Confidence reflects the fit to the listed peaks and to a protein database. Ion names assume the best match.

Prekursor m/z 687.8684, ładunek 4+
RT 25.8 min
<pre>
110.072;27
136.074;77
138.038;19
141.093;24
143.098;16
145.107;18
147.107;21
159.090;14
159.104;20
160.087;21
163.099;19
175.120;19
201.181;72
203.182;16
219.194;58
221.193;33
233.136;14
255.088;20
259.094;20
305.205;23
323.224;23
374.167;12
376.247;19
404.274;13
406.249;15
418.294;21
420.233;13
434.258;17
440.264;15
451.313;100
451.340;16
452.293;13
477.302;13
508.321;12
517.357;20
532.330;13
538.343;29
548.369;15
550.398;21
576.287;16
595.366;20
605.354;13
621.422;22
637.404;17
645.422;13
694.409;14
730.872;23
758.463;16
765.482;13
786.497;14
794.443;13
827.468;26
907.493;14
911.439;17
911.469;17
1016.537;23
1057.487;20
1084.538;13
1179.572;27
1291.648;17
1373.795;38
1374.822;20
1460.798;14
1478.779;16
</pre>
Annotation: [(451.313, "y1+"), (136.074, "imm(Y)"), (538.343, "y2+"), (110.072, "imm(H)"), (1179.572, "b8+"), (730.872, "b11-H2O++")]
Best candidate: [iTRAQ8plex]-GFQGQHGYLVSLYGVDGQSK[iTRAQ8plex] [0.90]
Modifications: an iTRAQ 8-plex tag on the N-terminus and an iTRAQ 8-plex tag on K20 | Chemical formula: C110[13C]14H190N32[15N]2O36 | Calculated monoisotopic mass: 2747.4492 Da | Error: -1.7 ppm | Intensity explained: 20% | Bond coverage: 3 of 19 | Stretches of unproven order: G1-Y8, L9-Q18

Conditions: The sample material stems from Arachis hypogaea. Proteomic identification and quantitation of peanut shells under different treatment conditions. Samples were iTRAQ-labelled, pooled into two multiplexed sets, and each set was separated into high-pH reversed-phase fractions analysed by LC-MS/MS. Conditions of this sample: run type: fraction series; material: shell; extract: high-pH reversed-phase peptide fraction; itraq channels: mixed treatment conditions. Digest: trypsin. Acquired on TripleTOF 5600.